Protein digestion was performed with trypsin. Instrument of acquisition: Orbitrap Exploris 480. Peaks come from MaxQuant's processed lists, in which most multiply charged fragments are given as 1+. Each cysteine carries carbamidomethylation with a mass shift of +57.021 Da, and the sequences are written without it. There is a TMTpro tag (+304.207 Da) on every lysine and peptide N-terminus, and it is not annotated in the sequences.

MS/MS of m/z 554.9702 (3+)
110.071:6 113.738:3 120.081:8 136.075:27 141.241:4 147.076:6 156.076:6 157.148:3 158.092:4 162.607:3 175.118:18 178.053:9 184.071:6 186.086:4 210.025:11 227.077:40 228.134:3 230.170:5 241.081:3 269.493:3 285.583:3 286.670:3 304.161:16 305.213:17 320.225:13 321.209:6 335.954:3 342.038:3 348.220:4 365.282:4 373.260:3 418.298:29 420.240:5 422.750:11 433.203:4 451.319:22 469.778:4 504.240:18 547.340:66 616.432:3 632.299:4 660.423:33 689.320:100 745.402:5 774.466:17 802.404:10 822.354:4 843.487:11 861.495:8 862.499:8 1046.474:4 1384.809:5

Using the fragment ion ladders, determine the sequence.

The precursor ion at m/z 554.9702 carries charge 3+, so its neutral mass is 1661.889 Da.

y series, read from the C-terminus, starting from water plus a proton (19.018):
y1 175.118: +156.100 = R
y2 304.161: +129.043 = E
y3 433.203: +129.042 = E
y4 504.240: +71.037 = A
y5 632.299: +128.059 = Q
y6 689.320: +57.021 = G
y7 802.404: +113.084 = L/I
What remains between the final y ion and the whole peptide (MH+)? 860.49 = an unresolved gap

Take a proton (1.007) as the start and read the b series from the N-terminus:
b1 418.298: +417.291 = L/I with the terminal +304.21
b2 547.340: +129.042 = E
b3 660.423: +113.083 = L/I
b4 774.466: +114.043 = N
b5 861.495: +87.029 = S

Assigned peptide LELNSLGQAEER, theoretical mass 1661.891 Da. The steps do not tell L from I, so the letters chosen there are not shown by the ladders.

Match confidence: very strong, 99%
Peaks accounted for:
y(1)+	175.118
y(2)+	304.161
y(3)+	433.203
y(4)+	504.240
y(5)+	632.299
y(6)+	689.320
y(7)+	802.404
b(1)+	418.298
b(2)+	547.340
b(3)+	660.423
b(4)+	774.466
b(5)+	861.495
y(1)-NH3+	158.092
b(5)-H2O+	843.487
int(GQ)	186.086
int(LN)	228.134
cleaved tag	305.213
b(5)+ isotope	862.499